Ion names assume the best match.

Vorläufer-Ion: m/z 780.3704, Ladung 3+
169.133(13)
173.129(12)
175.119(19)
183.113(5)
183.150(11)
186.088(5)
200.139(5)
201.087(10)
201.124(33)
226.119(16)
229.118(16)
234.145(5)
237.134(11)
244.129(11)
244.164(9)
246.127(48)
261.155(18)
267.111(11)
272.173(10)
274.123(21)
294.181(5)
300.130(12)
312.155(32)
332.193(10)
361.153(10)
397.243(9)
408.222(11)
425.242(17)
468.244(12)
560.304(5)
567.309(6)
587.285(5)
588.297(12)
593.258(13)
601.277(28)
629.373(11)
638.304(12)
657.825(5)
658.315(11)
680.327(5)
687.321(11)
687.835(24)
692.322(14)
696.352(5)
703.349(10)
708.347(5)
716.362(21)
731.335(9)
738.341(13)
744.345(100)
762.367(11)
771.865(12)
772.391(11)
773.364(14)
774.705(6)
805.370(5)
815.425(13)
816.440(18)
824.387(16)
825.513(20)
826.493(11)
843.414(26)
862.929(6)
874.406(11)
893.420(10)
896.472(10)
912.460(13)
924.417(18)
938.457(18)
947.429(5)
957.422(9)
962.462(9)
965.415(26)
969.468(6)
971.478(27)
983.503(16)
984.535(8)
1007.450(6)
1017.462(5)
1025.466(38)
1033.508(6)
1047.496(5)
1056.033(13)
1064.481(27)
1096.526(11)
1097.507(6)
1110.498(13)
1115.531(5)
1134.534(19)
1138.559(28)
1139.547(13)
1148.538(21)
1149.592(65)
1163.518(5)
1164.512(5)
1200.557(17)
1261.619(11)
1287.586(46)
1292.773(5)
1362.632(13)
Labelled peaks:
244.129	y(2)-NH3
261.155	y(2)
408.222	y(3)
593.258	b(5)
601.277	b(11)++
638.304	y(10)++
657.825	b(12)++
687.835	y(11)++
692.322	b(6)
708.347	b(13)++
738.341	y(6)
774.705	precursor-NH3+++
824.387	y(14)++
893.420	b(16)-NH3++
924.417	y(7)
938.457	y(16)++
947.429	b(9)-H2O
957.422	b(17)-H2O++
965.415	b(9)
1007.450	y(8)-H2O
1025.466	y(8)
1064.481	b(10)
1138.559	y(9)
Best hit: YGDKEVTGDVHLTWNSEFNK
Est. probability: 99%
Next best: none found
Modified residues: none | Calculated mass: 2338.0866 Da | Error: +1.2 ppm | Share of listed intensity explained: 25% | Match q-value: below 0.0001 | Protein match: Apolipophorins (100120378, A0A7M7G5E8) | Order not shown by the fragments: Y1-K4, T7-D9, N15-E17, N19-K20

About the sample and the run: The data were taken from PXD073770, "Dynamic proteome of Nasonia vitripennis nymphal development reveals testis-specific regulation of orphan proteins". Source species: Nasonia vitripennis. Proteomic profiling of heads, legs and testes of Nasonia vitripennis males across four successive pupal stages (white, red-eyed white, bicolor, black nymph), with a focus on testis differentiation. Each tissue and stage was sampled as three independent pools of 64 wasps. The protease here was trypsin. Run on Q Exactive HF.